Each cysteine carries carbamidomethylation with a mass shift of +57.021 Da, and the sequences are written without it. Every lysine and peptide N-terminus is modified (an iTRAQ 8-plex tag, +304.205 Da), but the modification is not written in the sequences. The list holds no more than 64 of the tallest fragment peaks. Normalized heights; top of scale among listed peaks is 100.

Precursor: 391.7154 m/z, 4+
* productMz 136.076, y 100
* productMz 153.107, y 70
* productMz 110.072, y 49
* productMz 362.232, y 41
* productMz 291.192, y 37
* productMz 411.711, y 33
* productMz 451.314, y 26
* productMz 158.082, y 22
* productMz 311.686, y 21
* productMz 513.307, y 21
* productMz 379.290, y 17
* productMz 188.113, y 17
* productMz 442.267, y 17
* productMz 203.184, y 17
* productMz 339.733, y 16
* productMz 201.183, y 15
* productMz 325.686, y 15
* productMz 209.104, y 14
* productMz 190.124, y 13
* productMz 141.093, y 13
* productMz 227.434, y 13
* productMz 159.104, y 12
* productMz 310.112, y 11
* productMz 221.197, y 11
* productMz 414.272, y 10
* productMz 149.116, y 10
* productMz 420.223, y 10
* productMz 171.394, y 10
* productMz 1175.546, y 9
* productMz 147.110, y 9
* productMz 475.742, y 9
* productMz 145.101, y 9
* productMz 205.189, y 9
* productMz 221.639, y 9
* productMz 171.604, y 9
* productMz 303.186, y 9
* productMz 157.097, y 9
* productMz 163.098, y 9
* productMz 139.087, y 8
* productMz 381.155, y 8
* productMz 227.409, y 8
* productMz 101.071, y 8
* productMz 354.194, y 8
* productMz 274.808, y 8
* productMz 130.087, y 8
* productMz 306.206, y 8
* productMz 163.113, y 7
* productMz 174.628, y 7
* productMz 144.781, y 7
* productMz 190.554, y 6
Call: HAHGDQYK (near certain, 99%)
PTMs: only the fixed ones | Molecular formula: C55[13C]14H106N20[15N]2O19 | Calculated monoisotopic mass: 1562.8415 Da | Precursor error: -5.7 ppm | Explained intensity: 38% | Cleavages seen: 7 of 7 | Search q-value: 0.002 | Source protein: Isocitrate dehydrogenase [NADP] (IDH2, A0A452DQC8) | Residues: 173-180 | Residues whose order the peaks leave open: none
What each peak is:
451.314 y1
442.267 b1
221.639 b1++
513.307 b2
325.686 b3++
354.194 b4++
411.711 b5++
274.808 b5+++
475.742 b6++
414.272 a1
310.112 int HGD
101.071 imm(Q)
110.072 imm(H)
136.076 imm(Y)

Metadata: The sample comes from Capra hircus. Sample conditions: strain: Anhui white goat; material: ovary; itraq mix: prepubertal and pubertal ovaries. Digestion: trypsin. Analysis was carried out on Q Exactive HF.